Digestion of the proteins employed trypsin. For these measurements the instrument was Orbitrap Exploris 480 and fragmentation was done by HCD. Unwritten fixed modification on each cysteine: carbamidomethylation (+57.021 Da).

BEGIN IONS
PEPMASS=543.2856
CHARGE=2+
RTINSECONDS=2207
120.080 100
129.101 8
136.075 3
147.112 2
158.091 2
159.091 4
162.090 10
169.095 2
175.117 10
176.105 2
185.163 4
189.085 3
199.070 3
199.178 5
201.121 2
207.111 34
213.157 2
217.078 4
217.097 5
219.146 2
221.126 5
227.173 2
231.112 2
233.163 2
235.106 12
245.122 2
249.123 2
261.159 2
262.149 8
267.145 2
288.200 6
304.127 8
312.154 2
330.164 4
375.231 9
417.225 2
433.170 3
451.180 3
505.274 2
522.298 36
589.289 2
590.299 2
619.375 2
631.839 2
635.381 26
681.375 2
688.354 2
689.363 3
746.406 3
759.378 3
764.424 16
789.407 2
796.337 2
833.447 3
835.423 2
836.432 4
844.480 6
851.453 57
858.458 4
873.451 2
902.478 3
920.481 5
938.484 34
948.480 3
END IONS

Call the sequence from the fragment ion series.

The precursor has m/z 543.2856 and charge 2+, which gives a neutral mass of 1084.557 Da.

y ladder (C-terminus first), start = water + proton (19.018):
y1 175.117: +156.099 = R
y2 262.149: +87.032 = S
y3 375.231: +113.082 = L/I
y4 522.298: +147.067 = F
y5 635.381: +113.083 = L/I
y6 764.424: +129.043 = E
y7 851.453: +87.029 = S
y8 938.484: +87.031 = S
Delta mass, final y ion to intact peptide (MH+): 147.08 = F

b series from the N-terminal end, starting value H+ (1.007):
b2 235.106: +234.099 = a gap that fits A + Y, or F + S, or H + P (order open)
b4 451.180: +216.074 = a gap that fits D + T, or E + S (order open)

The peptide FSSEIFISR is the match, with a theoretical mass of 1084.555 Da. The ladders do not distinguish L from I.

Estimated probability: 99%
Fragment matches:
  120.080 imm(F)
  851.453 y7
  522.298 y4
  207.111 a2
  938.484 y8
  635.381 y5
  764.424 y6
  235.106 b2
  175.117 y1
  375.231 y3
  262.149 y2
  304.127 b3-18
  217.097 b2-18
  920.481 y8-18
  217.078 internal SE
  330.164 internal SEI
  189.085 internal SE-28
  433.170 b4-18
  833.447 y7-18
  199.070 internal SE-18
  451.180 b4
  746.406 y6-18
  233.163 internal IF-28
  312.154 internal SEI-18
  245.122 y2-17
  417.225 y7-18^2
  201.121 internal IS
  505.274 y4-17
  158.091 y1-17
  261.159 internal IF